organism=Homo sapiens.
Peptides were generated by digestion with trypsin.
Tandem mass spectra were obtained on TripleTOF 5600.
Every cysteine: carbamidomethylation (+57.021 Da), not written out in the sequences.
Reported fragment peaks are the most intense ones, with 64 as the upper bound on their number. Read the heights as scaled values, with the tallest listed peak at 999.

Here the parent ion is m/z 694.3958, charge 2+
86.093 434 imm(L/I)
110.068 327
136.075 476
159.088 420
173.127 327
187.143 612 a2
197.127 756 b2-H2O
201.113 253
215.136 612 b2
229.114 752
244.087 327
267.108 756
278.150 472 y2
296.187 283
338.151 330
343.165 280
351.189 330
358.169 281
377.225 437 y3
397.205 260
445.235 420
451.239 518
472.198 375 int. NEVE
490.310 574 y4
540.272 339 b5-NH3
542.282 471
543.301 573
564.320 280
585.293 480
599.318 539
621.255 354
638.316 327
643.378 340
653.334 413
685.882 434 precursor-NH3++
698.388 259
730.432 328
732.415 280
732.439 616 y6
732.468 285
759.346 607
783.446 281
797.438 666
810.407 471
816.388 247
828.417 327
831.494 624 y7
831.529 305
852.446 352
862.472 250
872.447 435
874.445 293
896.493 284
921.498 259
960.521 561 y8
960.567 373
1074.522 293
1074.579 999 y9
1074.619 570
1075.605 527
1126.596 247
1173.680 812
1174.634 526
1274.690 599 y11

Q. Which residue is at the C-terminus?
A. Residue: lysine (K).

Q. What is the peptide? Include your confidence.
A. ITVNEVELLVMK
Confidence: confident, 99%

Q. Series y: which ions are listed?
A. y2, y3, y4, y6, y7, y8, y9 and y11.

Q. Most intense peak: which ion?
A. That peak, m/z 1074.579, is y9: the last 9 residues (NEVELLVMK), charge 1+.

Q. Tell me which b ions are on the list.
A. b2.